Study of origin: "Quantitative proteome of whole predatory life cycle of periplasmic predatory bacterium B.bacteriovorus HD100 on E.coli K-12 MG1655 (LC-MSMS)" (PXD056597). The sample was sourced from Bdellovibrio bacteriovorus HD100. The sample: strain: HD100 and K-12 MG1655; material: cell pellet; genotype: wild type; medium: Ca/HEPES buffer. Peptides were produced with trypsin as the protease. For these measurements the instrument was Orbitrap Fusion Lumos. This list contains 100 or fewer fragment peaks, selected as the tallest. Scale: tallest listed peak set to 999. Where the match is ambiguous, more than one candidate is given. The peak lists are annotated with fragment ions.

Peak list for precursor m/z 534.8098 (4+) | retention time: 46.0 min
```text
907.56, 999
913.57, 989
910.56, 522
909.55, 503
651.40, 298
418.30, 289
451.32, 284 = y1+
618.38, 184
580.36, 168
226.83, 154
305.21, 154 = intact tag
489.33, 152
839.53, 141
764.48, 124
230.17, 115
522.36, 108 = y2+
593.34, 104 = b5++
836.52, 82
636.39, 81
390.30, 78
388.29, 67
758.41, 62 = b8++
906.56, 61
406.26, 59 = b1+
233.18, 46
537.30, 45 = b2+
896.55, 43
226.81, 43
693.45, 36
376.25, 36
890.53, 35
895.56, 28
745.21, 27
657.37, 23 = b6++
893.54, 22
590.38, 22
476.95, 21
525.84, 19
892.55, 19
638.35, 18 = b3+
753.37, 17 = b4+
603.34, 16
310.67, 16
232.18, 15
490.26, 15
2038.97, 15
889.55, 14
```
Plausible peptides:
* [TMTpro]-TMTDK[TMTpro]QSDVAK[TMTpro] - 90%
PTMs: a TMTpro tag on the N-terminus, a TMTpro tag on K5 and a TMTpro tag on K11 | Elemental formula: C73[13C]21H161N17[15N]6O29S | Precursor mass error: +1.1 ppm | Cleavages seen: 9 of 10 | Protein: Small ribosomal subunit protein uS2 (rpsB, Q6MGY6) | Species: Bdellovibrio bacteriovorus | Measured neutral mass: 2135.210 Da | Order not fixed by the main ion series: S7-D8